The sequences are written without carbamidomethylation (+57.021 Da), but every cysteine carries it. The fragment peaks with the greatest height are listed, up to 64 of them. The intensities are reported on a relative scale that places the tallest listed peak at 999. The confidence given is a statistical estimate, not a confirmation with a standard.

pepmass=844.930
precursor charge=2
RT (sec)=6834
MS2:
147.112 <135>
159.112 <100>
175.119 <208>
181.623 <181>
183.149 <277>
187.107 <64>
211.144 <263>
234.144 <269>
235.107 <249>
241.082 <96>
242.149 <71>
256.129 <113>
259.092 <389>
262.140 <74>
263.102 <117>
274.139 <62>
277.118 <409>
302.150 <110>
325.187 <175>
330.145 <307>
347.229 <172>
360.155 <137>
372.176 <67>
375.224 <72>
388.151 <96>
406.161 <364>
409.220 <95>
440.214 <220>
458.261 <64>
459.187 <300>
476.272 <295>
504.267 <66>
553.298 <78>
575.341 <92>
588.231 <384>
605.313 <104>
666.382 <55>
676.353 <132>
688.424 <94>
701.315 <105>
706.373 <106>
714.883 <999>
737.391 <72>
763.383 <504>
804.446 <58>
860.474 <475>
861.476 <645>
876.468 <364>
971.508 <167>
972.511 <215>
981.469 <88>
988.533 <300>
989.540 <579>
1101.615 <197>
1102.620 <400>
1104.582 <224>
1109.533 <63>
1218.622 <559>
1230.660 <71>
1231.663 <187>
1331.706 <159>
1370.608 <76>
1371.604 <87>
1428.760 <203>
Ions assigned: [(147.11, "y1+"), (234.14, "y2+"), (302.15, "a3+"), (330.15, "b3+"), (347.23, "y3+"), (372.18, "int EEL"), (388.15, "int FEE-H2O"), (406.16, "int FEE"), (458.26, "y4-H2O+"), (459.19, "b4+"), (476.27, "y4+"), (575.34, "y5+"), (588.23, "b5+"), (688.42, "y6+"), (701.32, "b6+"), (860.47, "y8+"), (971.51, "y9-NH3+"), (988.53, "y9+"), (1101.62, "y10+"), (1230.66, "y11+")]
Peptide: (pyro)-QAFEELQGDLVELSK
Match confidence: 0.90
Calculated monoisotopic mass: 1687.8305 Da
Matched intensity: 30%
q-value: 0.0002
Observed mass: 1687.845 Da
Residues whose order the peaks leave open: Q1-F3, G8-D9

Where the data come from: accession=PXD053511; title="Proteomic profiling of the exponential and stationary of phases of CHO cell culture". Sample: Cricetulus griseus. Sample conditions: strain: CHO-K1GS (non-antibody producing); material: cell pellet; medium: CD FortiCHO with 4 mM L-glutamine; treatment: cycloheximide before harvest; dose: 100 µg/ml for 5 min; time: 96 h (exponential phase). Proteolysis was carried out with trypsin. For these measurements the instrument was Orbitrap Eclipse and fragmentation was done by HCD.